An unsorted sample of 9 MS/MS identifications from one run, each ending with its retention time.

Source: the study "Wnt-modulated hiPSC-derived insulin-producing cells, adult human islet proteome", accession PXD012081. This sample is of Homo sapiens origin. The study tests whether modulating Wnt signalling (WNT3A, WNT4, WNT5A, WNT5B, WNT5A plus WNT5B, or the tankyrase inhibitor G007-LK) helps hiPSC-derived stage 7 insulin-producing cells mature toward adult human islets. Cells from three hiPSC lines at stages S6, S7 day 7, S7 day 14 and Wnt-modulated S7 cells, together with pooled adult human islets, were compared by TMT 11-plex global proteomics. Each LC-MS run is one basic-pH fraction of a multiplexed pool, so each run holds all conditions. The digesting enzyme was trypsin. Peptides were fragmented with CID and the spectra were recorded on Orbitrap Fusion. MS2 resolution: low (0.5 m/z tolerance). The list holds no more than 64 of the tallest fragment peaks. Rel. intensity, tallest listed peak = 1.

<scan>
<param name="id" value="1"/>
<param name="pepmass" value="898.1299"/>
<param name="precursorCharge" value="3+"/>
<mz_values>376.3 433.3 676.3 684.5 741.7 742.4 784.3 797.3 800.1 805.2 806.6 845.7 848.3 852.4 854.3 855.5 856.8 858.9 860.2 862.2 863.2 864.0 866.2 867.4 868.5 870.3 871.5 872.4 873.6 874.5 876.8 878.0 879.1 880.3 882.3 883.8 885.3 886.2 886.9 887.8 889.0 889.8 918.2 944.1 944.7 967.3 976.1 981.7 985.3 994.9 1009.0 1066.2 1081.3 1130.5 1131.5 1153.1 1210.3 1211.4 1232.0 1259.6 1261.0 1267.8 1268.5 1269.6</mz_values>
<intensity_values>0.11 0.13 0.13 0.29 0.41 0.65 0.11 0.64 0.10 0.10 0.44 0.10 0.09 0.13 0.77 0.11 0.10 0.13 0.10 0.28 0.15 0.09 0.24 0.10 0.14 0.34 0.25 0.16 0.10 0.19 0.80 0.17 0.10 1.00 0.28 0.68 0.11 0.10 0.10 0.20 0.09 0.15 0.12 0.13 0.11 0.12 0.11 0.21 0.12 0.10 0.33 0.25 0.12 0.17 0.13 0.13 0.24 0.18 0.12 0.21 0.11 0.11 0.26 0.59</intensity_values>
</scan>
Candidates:
- [TMT6plex]-SAFC[Carbamidomethyl]SDK[TMT6plex]LDEYLENEGK[TMT6plex] (prob. 99%)
Peak labels: [(376.3, "y1"), (433.3, "y2"), (676.3, "y4"), (1153.1, "y15++"), (684.5, "b8++"), (741.7, "b9++"), (806.6, "b10++"), (887.8, "b11++"), (944.7, "b12++"), (1009.0, "b13++"), (1066.2, "b14++"), (1130.5, "b15++"), (797.3, "b10-H2O++")]
Retention time: 123.5 min

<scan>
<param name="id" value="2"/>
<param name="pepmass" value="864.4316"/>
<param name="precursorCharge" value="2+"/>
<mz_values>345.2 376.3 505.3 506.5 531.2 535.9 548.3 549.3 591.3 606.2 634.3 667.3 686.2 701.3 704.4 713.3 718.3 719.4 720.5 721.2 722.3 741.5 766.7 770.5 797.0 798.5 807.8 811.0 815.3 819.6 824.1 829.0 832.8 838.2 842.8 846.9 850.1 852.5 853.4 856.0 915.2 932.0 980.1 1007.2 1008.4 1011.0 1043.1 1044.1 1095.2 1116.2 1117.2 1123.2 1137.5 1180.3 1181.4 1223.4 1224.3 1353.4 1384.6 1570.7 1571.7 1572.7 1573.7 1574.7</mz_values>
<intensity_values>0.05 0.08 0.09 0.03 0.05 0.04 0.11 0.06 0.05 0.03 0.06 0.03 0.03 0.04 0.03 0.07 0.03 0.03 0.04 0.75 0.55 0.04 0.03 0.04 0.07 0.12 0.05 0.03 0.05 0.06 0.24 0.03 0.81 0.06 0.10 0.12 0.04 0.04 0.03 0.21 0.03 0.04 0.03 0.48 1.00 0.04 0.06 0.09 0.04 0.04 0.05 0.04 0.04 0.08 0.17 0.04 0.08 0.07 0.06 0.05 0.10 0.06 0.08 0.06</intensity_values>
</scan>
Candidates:
- [TMT6plex]-DC[Carbamidomethyl]TDPLYEEK[TMT6plex] (prob. 99%)
Peak labels: [(376.3, "y1"), (634.3, "y3"), (1007.2, "y6"), (345.2, "b1"), (606.2, "b3"), (721.2, "b4"), (505.3, "y2 or b2")]
Retention time: 47.2 min

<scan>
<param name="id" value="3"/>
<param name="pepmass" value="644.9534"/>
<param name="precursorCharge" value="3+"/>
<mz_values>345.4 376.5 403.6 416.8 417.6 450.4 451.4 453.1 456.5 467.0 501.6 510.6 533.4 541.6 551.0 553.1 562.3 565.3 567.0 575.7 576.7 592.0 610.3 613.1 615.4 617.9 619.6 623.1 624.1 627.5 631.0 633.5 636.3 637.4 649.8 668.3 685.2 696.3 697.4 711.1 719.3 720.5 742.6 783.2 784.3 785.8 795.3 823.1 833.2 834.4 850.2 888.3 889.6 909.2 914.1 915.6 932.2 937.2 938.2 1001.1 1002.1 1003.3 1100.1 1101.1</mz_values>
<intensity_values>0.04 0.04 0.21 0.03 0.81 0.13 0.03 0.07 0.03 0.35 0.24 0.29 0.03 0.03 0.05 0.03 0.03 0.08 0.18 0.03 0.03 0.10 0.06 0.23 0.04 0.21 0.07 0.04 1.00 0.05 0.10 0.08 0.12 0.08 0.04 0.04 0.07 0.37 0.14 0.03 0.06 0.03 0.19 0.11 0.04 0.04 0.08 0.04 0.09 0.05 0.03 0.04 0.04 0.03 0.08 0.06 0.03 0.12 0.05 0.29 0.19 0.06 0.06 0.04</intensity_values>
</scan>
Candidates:
- [TMT6plex]-DMGYHVSMM[Oxidation]ADSTSR (prob. 98%)
Peak labels: [(450.4, "y4"), (565.3, "y5"), (636.3, "y6"), (783.2, "y7"), (795.3, "y14++"), (533.4, "b3"), (696.3, "b4"), (833.2, "b5"), (417.6, "b5++"), (467.0, "b6++"), (510.6, "b7++"), (575.7, "b8++"), (742.6, "b11++"), (501.6, "y9++ or b7-H2O++"), (451.4, "y4 isotope"), (697.4, "b4 isotope"), (784.3, "y7 isotope")]
Retention time: 30.0 min

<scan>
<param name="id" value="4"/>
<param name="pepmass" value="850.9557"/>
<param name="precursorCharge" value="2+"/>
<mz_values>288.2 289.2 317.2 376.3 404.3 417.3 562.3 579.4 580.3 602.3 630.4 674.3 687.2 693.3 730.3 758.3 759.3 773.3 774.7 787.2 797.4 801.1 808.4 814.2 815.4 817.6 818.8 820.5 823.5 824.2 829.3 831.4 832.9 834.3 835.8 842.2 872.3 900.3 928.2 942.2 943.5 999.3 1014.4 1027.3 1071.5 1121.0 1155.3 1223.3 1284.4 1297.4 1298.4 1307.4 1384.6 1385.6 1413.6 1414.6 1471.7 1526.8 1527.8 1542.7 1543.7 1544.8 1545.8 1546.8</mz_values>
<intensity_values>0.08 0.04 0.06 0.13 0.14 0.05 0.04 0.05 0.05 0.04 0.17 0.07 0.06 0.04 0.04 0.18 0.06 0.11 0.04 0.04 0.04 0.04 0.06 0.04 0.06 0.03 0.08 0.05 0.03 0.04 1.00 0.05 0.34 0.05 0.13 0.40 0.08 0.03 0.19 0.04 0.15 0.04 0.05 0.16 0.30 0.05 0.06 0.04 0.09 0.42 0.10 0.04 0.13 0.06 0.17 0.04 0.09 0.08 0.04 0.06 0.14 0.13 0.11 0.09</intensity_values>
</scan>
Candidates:
- [TMT6plex]-SSPEGAAVVQEELR (prob. 99%)
Peak labels: [(288.2, "y2"), (417.3, "y3"), (674.3, "y5"), (773.3, "y6"), (872.3, "y7"), (943.5, "y8"), (1014.4, "y9"), (1071.5, "y10"), (1297.4, "y12"), (1384.6, "y13"), (317.2, "b1"), (404.3, "b2"), (630.4, "b4"), (687.2, "b5"), (758.3, "b6"), (829.3, "b7"), (928.2, "b8"), (1027.3, "b9"), (1284.4, "b11"), (1413.6, "b12"), (1526.8, "b13"), (376.3, "a2"), (602.3, "a4"), (730.3, "a6"), (842.2, "prec-H2O++"), (759.3, "b6 isotope"), (1298.4, "y12 isotope"), (1414.6, "b12 isotope"), (1527.8, "b13 isotope")]
Retention time: 50.0 min

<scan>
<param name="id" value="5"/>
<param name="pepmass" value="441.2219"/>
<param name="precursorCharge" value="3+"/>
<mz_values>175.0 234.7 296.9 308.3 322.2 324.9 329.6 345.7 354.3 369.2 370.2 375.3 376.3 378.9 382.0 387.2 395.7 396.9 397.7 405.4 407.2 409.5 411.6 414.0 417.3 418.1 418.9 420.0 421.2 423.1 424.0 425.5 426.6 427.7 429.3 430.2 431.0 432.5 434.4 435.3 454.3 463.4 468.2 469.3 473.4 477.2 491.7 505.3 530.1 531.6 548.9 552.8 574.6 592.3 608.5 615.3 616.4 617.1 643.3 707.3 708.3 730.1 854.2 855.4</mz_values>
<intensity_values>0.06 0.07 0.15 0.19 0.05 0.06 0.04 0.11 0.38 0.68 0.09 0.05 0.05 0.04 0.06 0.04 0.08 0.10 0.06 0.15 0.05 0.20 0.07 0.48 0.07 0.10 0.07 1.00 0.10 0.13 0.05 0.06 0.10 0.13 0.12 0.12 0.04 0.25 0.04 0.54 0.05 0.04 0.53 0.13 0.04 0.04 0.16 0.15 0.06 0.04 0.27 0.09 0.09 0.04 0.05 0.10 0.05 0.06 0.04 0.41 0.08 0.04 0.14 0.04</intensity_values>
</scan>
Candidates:
- [TMT6plex]-TNM[Oxidation]DFVGHR (prob. 99%)
Peak labels: [(175.0, "y1"), (369.2, "y3"), (468.2, "y4"), (234.7, "y4++"), (615.3, "y5"), (308.3, "y5++"), (592.3, "b3"), (707.3, "b4"), (354.3, "b4++"), (854.2, "b5"), (427.7, "b5++"), (477.2, "b6++"), (574.6, "b8++"), (430.2, "y7-H2O++"), (417.3, "a2"), (435.3, "prec-H2O+++"), (370.2, "y3 isotope"), (469.3, "y4 isotope"), (616.4, "y5 isotope"), (708.3, "b4 isotope")]
Retention time: 13.9 min

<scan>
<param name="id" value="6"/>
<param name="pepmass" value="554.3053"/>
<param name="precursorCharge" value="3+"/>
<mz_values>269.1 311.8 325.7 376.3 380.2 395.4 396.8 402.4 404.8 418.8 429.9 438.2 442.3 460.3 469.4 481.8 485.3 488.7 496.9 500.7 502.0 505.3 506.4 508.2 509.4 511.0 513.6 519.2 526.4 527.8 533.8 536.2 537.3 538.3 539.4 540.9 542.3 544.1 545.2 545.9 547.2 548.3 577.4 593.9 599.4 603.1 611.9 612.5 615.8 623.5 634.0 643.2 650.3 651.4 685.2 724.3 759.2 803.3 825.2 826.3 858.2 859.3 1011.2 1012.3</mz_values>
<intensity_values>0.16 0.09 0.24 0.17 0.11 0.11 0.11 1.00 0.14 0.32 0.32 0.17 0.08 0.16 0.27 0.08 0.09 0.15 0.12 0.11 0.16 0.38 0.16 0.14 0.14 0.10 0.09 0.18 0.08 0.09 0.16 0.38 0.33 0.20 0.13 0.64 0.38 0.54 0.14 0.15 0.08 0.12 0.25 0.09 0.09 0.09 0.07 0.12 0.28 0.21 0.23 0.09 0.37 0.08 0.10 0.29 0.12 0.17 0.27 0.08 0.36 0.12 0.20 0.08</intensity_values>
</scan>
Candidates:
- [TMT6plex]-AHVLWTTDIYGR (prob. 99%)
Peak labels: [(508.2, "y4"), (724.3, "y6"), (825.2, "y7"), (612.5, "y10++"), (438.2, "b2"), (269.1, "b3++"), (650.3, "b4"), (325.7, "b4++"), (418.8, "b5++"), (469.4, "b6++"), (577.4, "b8++"), (634.0, "b9++"), (511.0, "b7-H2O++"), (548.3, "prec-H2O+++"), (651.4, "b4 isotope"), (826.3, "y7 isotope")]
Retention time: 77.9 min

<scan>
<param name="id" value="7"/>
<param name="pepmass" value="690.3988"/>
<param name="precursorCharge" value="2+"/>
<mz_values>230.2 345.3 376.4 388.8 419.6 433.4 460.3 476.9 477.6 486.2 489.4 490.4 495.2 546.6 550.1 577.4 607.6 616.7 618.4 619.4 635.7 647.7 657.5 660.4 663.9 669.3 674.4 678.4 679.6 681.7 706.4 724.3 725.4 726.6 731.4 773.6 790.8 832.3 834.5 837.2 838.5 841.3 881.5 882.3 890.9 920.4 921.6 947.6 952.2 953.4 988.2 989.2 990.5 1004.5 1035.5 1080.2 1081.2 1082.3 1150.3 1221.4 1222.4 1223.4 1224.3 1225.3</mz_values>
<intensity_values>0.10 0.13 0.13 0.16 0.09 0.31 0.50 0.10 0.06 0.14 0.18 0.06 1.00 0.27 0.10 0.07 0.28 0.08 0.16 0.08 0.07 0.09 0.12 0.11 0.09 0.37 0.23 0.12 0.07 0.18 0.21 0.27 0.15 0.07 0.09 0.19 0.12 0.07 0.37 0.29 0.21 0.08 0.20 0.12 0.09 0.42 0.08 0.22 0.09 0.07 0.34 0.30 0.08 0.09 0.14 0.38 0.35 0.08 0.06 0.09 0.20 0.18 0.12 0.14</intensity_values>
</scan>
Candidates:
- [TMT6plex]-DDFVQIGK[TMT6plex] (prob. 99%)
Peak labels: [(376.4, "y1"), (433.4, "y2"), (546.6, "y3"), (674.4, "y4"), (773.6, "y5"), (920.4, "y6"), (1035.5, "y7"), (345.3, "b1"), (460.3, "b2"), (607.6, "b3"), (706.4, "b4"), (834.5, "b5"), (947.6, "b6"), (1004.5, "b7"), (657.5, "y4-NH3"), (681.7, "prec-H2O++"), (921.6, "y6 isotope")]
Retention time: 73.6 min

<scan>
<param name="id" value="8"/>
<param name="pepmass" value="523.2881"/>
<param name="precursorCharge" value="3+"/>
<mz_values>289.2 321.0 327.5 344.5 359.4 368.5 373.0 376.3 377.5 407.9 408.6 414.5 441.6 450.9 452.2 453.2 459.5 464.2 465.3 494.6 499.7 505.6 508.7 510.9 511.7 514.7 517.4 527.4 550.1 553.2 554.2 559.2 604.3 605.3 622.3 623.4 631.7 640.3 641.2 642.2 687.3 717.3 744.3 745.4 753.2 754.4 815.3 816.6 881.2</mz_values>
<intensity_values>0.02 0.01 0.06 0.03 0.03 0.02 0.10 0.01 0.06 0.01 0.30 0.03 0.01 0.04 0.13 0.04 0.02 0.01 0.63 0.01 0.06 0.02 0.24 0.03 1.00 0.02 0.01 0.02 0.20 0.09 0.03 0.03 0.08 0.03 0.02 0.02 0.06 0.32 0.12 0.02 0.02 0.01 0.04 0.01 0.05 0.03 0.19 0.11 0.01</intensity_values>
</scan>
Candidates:
- [TMT6plex]-IAIC[Carbamidomethyl]GAISTYNR (prob. 99%)
Peak labels: [(289.2, "y2"), (452.2, "y3"), (553.2, "y4"), (640.3, "y5"), (753.2, "y6"), (744.3, "b5"), (815.3, "b6"), (408.6, "b6++"), (465.3, "b7++"), (508.7, "b8++"), (453.2, "y3 isotope"), (554.2, "y4 isotope"), (641.2, "y5 isotope"), (745.4, "b5 isotope"), (754.4, "y6 isotope")]
Retention time: 78.3 min

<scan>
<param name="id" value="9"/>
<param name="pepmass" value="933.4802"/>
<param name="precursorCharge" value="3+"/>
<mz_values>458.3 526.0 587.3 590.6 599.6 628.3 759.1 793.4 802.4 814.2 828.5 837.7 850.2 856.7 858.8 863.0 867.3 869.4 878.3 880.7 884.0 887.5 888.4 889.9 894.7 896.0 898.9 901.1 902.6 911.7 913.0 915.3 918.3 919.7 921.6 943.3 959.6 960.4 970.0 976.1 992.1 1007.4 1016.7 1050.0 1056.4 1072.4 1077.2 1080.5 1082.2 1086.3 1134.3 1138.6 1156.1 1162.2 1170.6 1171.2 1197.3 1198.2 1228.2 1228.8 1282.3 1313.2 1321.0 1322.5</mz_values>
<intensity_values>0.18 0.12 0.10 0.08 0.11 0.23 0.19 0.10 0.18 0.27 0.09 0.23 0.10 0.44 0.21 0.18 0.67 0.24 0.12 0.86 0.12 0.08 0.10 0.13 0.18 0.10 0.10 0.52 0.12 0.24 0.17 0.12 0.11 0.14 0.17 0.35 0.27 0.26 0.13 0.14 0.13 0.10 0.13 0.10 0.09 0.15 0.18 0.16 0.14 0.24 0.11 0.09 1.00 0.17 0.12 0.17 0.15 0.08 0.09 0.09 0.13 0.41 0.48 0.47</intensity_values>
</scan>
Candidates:
- [TMT6plex]-LDELQDK[TMT6plex]SESLSDNATAFSNR (prob. 99%)
Peak labels: [(880.7, "y8"), (1050.0, "y17++"), (1171.2, "y19++"), (1228.8, "y20++"), (458.3, "b2"), (587.3, "b3"), (828.5, "b5"), (943.3, "b6"), (759.1, "b9++"), (802.4, "b10++"), (902.6, "b12++"), (1138.6, "b17++")]
Retention time: 119.4 min